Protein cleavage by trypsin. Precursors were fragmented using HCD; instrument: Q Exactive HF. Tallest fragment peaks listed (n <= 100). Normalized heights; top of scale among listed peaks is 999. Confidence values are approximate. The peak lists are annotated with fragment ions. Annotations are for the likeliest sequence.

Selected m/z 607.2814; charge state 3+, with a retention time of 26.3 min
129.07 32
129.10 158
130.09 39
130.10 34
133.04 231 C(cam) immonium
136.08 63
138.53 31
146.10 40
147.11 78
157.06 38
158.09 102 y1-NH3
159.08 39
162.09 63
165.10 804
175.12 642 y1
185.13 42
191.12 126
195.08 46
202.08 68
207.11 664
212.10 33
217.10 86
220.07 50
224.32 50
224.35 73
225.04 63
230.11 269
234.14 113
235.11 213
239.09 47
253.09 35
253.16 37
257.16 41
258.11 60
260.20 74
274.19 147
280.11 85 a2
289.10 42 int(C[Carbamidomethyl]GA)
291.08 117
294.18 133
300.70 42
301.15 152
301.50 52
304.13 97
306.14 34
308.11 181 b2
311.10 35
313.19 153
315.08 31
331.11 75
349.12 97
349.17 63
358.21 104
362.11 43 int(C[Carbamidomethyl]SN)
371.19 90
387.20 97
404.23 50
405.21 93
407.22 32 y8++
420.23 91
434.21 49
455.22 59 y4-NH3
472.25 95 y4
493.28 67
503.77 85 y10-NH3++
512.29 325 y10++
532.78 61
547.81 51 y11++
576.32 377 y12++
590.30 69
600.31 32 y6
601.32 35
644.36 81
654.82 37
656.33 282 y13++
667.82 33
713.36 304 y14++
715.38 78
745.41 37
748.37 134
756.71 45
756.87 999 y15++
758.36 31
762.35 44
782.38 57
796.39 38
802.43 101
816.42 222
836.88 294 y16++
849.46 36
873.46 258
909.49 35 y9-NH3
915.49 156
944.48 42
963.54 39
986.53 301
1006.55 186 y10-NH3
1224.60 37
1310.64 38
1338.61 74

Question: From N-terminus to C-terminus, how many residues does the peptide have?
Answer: Number of residues: 17.

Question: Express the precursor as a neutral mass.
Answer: The expression (m/z − 1.00728) × 3 evaluates to 1818.822 Da.

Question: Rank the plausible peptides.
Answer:
1. FC[Carbamidomethyl]SNC[Carbamidomethyl]GAPLRGGAPAER, 90%
2. FC[Carbamidomethyl]SNC[Carbamidomethyl]GAPLRGGAAPER, 10%
More than one sequence is compatible with the scan.